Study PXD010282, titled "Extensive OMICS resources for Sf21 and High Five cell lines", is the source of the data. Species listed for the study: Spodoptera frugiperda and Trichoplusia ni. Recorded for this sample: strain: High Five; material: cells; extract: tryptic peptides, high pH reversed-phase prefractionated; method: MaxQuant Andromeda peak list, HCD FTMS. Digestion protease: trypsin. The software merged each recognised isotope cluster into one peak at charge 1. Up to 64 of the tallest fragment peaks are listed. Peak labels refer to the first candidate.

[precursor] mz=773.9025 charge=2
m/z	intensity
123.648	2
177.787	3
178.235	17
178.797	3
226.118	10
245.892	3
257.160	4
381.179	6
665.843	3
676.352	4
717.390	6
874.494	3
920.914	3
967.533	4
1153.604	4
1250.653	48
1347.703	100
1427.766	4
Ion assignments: 717.390 y7, 967.533 y9, 1153.604 y11, 1250.653 y12, 1347.703 y13, 257.160 y2-H2O, 665.843 y13-NH3++, 226.118 int. GAP, 381.179 int. PPAD
Putative peptide: AGAPPADLHAAQTAQK (90%)
Mods: none
Molecular formula: C66H107N21O22
Theoretical neutral mass: 1545.7900 Da
Mass error: +0.3 ppm
Bond coverage: 5 of 15
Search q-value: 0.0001
From protein: Spectrin beta chain, non-erythrocytic 1 isoform X1 (LOC113507246, A0A7E5WZP3)
Protein positions: 1670-1685
Organism: Trichoplusia ni
Observed mass: 1545.790 Da